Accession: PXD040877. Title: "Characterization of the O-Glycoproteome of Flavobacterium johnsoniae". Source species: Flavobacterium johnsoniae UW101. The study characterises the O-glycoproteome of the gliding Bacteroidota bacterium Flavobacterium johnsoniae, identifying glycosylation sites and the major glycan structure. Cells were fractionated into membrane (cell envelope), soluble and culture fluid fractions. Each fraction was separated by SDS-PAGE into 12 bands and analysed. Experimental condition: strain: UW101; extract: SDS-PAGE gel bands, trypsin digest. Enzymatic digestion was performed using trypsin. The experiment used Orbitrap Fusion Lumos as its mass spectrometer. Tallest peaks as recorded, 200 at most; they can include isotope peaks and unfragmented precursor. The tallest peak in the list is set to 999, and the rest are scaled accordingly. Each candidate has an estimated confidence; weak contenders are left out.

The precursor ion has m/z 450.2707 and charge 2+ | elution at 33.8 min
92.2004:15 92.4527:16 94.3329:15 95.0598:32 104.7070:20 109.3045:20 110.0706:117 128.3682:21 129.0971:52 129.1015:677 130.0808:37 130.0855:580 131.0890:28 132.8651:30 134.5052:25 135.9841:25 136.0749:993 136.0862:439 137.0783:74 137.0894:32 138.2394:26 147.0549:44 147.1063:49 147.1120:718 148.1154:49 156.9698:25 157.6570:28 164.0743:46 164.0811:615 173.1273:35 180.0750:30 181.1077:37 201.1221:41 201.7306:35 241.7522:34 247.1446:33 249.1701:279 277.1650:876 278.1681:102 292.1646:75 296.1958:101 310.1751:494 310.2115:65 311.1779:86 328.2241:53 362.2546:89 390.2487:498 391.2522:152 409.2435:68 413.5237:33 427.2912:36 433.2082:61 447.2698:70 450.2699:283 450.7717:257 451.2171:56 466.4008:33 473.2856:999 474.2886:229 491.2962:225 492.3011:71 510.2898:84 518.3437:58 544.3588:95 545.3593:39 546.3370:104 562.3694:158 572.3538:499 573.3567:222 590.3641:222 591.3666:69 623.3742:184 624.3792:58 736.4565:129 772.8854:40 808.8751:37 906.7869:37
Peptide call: [Delta:H(2)C(2)]-HLITVYK (confidence 0.90)
Mods: an acetaldehyde adduct on the N-terminus | Theoretical neutral mass: 898.5276 Da | Error: -0.9 ppm | Backbone bonds with an ion: 6 of 6 | Source protein: 1,4-dihydroxy-2-naphthoate octaprenyltransferase (menA, A5FG71) | Position in protein: 269-275 | Measured neutral mass: 898.527 Da | Order not shown by the fragments: none
Peak annotations: y1 (147.1120), y2 (310.1751), y3 (409.2435), y4 (510.2898), y5 (623.3742), y6 (736.4565), b1 (164.0811), b2 (277.1650), b3 (390.2487), b4 (491.2962), b5 (590.3641), y1-H2O (129.1015), y1-NH3 (130.0855), y2-H2O (292.1646), b4-H2O (473.2856), b5-H2O (572.3538), a1 (136.0862), a2 (249.1701), a3 (362.2546), a5 (562.3694), precursor^2+ (450.2699), internal TV-CO (173.1273), internal TV (201.1221), internal LIT-H2O (310.2115), internal LIT (328.2241), internal LITV (427.2912), immonium H (110.0706), immonium Y (136.0749), y1-NH3 isotope (131.0890), immonium Y isotope (137.0783), a1 isotope (137.0894), y1 isotope (148.1154), b2 isotope (278.1681), y2 isotope (311.1779), b3 isotope (391.2522), precursor^2+ isotope (450.7717), b4-H2O isotope (474.2886), b4 isotope (492.3011), b5-H2O isotope (573.3567), b5 isotope (591.3666), y5 isotope (624.3792)